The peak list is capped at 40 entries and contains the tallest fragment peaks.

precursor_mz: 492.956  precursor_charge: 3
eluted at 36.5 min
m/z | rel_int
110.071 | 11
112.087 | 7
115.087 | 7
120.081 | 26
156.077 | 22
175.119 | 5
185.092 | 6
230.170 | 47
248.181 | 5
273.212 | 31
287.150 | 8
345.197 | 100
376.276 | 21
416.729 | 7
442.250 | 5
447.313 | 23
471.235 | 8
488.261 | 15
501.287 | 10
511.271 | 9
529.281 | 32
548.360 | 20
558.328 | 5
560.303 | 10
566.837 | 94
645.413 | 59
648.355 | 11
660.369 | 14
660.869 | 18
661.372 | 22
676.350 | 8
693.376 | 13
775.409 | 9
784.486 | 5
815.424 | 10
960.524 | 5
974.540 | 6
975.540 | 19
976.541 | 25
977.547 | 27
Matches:
  (tmt)-DPSFRPTAK(tmt) (99%)
Elemental formula: C61[13C]8H111N15[15N]2O18; Bond coverage: 8 of 8; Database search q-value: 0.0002; Order taken from the database: none
Annotation: 376.276 (y1), 447.313 (y2), 548.360 (y3), 645.413 (y4), 566.837 (y8++), 345.197 (b1), 442.250 (b2), 529.281 (b3), 676.350 (b4), 416.729 (b5++), 784.486 (y5-NH3), 558.328 (y8-NH3++), 511.271 (b3-H2O), 815.424 (b5-NH3), 501.287 (a3), 648.355 (a4), 185.092 (PS internal), 488.261 (PSFR internal), 112.087 (Imm-R-NH3), 120.081 (Imm-F), 230.170 (cleaved tag)

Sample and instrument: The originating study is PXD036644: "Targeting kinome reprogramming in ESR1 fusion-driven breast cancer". The study's record names Homo sapiens and Mus musculus. Digestion: trypsin. Instrument used: LTQ Orbitrap. Fragmentation used: HCD.